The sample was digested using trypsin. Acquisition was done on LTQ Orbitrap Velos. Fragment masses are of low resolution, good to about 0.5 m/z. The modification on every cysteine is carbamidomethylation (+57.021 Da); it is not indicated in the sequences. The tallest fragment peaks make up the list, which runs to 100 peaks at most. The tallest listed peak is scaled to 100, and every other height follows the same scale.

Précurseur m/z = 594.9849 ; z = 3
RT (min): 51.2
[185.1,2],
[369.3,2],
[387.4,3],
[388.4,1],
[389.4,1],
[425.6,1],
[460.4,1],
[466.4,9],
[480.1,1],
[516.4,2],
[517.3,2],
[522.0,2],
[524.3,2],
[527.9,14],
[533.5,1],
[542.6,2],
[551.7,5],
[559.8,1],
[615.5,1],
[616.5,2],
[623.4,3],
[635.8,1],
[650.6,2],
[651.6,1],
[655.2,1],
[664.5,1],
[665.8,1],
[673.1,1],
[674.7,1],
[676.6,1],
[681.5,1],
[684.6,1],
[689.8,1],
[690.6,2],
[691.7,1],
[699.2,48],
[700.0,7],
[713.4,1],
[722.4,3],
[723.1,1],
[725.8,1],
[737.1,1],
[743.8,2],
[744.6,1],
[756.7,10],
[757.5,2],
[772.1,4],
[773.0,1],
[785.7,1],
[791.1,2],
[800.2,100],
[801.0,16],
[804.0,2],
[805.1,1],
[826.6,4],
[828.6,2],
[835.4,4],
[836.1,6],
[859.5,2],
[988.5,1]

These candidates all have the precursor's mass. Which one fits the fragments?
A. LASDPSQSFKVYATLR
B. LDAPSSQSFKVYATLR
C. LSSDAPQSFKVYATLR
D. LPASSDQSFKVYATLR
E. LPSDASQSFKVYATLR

The answer is A, LASDPSQSFKVYATLR. Matched b and y ions per candidate: 14 for A, 10 for B, 11 for C, 11 for D and 11 for E.

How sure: high, 99%
Peaks accounted for: y14^2 800.2 | y12^2 or b7 699.2 | y14-H2O^3 527.9 | y13^2 756.7 | y12^3 466.4 | y15^2 835.4 | y15-H2O^2 826.6 | y6 722.4 | y5 623.4 | b4 387.4 | y11^2 650.6 | y14-H2O^2 791.1 | b4 iso1 388.4